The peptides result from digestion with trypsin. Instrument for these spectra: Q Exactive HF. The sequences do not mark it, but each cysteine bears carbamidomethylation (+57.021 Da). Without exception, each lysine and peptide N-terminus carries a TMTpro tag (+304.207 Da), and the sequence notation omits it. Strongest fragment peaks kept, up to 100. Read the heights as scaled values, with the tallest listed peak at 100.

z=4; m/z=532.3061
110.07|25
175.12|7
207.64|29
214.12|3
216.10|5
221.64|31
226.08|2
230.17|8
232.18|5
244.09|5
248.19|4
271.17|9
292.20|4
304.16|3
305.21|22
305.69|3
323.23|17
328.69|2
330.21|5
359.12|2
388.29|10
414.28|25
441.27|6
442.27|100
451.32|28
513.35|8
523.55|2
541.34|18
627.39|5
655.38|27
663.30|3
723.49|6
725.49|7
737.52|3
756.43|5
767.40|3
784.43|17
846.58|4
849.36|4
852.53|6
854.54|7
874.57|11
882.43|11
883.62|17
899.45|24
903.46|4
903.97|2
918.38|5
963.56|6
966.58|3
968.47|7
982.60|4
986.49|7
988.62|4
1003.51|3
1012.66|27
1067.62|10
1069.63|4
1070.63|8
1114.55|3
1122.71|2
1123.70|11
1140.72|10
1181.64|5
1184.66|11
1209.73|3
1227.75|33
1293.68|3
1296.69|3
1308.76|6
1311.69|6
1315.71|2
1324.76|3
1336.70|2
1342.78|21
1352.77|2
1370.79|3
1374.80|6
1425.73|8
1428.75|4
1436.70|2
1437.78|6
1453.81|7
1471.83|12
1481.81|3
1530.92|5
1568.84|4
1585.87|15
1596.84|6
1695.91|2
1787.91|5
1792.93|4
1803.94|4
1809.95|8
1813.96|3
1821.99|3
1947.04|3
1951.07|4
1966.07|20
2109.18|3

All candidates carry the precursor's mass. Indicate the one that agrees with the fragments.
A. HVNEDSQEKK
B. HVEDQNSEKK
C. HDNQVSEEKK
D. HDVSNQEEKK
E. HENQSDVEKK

Selected: A, HVNEDSQEKK. b and y ion matches: 17 for A, 9 for B, 6 for C, 7 for D and 6 for E.

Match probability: 0.99
What each peak is:
110.07 → Imm-H
214.12 → int VN
216.10 → int SQ
221.64 → b1²⁺
226.08 → int NE-H2O
244.09 → int NE
271.17 → b2²⁺
305.21 → cleaved tag
359.12 → int NED
414.28 → a1
442.27 → b1
451.32 → y1
513.35 → a2
541.34 → b2
627.39 → a3
655.38 → b3
756.43 → a4
767.40 → b4-NH3
784.43 → b4
882.43 → b5-NH3
883.62 → y2
899.45 → b5
968.47 → b6-H2O
986.49 → b6
1012.66 → y3
1114.55 → b7
1122.71 → y4-H2O
1123.70 → y4-NH3
1140.72 → y4
1227.75 → y5
1324.76 → y6-H2O
1342.78 → y6
1453.81 → y7-H2O
1471.83 → y7
1568.84 → y8-NH3
1585.87 → y8